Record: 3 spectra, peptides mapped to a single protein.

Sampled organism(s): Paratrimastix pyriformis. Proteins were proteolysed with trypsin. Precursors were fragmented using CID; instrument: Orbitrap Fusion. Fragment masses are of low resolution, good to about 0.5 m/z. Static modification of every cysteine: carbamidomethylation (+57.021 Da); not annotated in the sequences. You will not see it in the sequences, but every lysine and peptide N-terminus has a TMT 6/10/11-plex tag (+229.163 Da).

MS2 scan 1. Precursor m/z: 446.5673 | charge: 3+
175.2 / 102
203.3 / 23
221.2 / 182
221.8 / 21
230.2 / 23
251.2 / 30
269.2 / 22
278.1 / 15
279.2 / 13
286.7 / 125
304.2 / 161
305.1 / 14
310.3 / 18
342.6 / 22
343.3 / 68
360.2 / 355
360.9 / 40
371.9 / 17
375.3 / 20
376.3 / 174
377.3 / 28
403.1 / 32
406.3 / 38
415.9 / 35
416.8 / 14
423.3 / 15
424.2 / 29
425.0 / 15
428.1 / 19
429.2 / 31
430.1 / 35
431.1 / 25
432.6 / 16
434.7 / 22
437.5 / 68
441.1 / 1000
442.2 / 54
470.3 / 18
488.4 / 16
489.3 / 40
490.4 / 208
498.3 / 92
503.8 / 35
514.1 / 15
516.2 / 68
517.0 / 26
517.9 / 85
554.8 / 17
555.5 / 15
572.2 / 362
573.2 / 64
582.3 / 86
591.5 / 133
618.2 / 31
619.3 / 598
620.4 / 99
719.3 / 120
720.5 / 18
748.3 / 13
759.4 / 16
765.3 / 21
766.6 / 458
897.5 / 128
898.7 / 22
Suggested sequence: LFEFMHER (confidence 99%)
Fragment ions: 175.2: y1 +R, 304.2: y2 +E, 221.2: y3(2+) +H, 572.2: y4 +M, 286.7: y4(2+), 719.3: y5 +F, 360.2: y5(2+), 498.3: y7(2+) +FE, 343.3: b1 +L, 490.4: b2 +F, 619.3: b3 +E, 766.6: b4 +F, 897.5: b5 +M, 517.9: b6(2+) +H, 582.3: b7(2+) +E, 424.2: y3-17, 591.5: a3, 573.2: y4 M+1, 620.4: b3 M+1, 720.5: y5 M+1

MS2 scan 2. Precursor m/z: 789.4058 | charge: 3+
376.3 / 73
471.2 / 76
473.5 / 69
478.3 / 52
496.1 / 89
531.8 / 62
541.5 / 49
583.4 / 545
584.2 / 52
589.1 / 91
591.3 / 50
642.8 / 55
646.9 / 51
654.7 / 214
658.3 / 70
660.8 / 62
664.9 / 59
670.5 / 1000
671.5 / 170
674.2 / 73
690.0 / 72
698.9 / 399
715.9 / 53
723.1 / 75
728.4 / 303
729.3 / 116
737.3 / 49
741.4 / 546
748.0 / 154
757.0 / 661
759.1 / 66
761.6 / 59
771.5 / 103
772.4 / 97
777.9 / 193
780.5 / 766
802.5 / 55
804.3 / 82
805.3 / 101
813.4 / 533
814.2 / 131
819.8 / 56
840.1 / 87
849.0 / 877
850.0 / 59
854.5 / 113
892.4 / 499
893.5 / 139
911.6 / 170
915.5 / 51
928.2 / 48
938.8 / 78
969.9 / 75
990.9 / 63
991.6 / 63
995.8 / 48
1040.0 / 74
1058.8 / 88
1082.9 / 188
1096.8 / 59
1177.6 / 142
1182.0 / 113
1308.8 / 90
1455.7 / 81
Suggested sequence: SQTSGDWADMFGLASPVVLR (confidence 99%)
Fragment ions: 583.4: y5, 670.5: y6 +S, 741.4: y7 +A, 854.5: y8 +L, 911.6: y9 +G, 1058.8: y10 +F, 805.3: b6, 991.6: b7 +W, 1177.6: b9 +AD, 1308.8: b10 +M, 654.7: b10(2+), 1455.7: b11 +F, 728.4: b11(2+), 757.0: b12(2+) +G, 813.4: b13(2+) +L, 849.0: b14(2+) +A, 892.4: b15(2+) +S, 1040.0: b18(2+) +PVV, 1096.8: b19(2+) +L, 748.0: b12-18(2+), 804.3: b13-18(2+), 840.1: b14-18(2+), 584.2: y5 M+1, 671.5: y6 M+1

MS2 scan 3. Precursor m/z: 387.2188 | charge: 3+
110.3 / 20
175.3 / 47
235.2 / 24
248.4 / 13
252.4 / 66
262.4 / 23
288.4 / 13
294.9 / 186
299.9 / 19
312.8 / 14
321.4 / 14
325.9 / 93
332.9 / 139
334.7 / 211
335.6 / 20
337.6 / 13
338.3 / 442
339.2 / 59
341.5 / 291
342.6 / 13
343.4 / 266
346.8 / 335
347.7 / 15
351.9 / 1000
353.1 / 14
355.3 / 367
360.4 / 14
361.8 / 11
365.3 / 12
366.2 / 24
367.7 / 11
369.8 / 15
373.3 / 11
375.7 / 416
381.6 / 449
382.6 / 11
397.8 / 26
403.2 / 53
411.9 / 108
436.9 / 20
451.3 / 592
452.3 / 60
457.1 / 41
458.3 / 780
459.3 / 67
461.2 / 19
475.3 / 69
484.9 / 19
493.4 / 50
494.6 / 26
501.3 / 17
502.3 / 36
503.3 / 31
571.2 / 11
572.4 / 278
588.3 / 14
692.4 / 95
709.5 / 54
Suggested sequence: LDNHLYR (confidence 99%)
Fragment ions: 175.3: y1 +R, 338.3: y2 +Y, 451.3: y3 +L, 294.9: y4(2+) +H, 351.9: y5(2+) +N, 343.4: b1 +L, 458.3: b2 +D, 572.4: b3 +N, 709.5: b4 +H, 355.3: b4(2+), 411.9: b5(2+) +L, 493.4: b6(2+) +Y, 692.4: b4-17, 381.6: prec-18(3+), 452.3: y3 M+1, 459.3: b2 M+1

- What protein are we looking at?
  Ribosomal protein L19 (PAPYR_10548, A0ABQ8U7J0).